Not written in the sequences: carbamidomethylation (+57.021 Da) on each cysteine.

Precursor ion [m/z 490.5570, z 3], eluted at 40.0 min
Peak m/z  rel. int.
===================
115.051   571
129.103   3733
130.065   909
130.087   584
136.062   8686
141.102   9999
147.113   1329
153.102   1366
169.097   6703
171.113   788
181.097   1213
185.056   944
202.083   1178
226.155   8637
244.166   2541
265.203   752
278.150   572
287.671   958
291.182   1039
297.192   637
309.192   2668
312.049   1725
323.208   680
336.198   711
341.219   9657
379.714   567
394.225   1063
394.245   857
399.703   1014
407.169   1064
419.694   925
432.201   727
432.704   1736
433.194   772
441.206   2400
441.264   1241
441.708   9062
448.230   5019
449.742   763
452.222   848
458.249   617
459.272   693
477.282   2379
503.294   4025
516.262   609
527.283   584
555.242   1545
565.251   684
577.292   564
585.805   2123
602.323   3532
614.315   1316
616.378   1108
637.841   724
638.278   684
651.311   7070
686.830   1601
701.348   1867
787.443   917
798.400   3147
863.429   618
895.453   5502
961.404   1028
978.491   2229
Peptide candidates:
* SNS(ph)WQGNLGGNKK [0.90]
Mods: phosphorylation on S3; Mass error: +2.2 ppm; Explained intensity: 13%; Bond coverage: 5 of 12; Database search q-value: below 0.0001; Neutral mass: 1468.649 Da; Order taken from the database: S1-N2, S3-Q5, G6-N7, G9-K12
Interpreted peaks:
129.103,y1-H2O
130.087,y1-NH3
147.113,y1
185.056,b2-NH3
202.083,b2
394.225,y8++
449.742,y9-NH3++
503.294,y5
585.805,y11-H3PO4++
616.378,y6
787.443,y8

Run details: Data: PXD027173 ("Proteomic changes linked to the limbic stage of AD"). The specimen is from Homo sapiens. Experimental condition: material: brain tissue, entorhinal cortex; clinical group: Alzheimer's disease (Braak stage III-IV); extract: Fe(III)-IMAC phosphopeptide enrichment. Digested with trypsin. Measured on Q Exactive HF (HCD).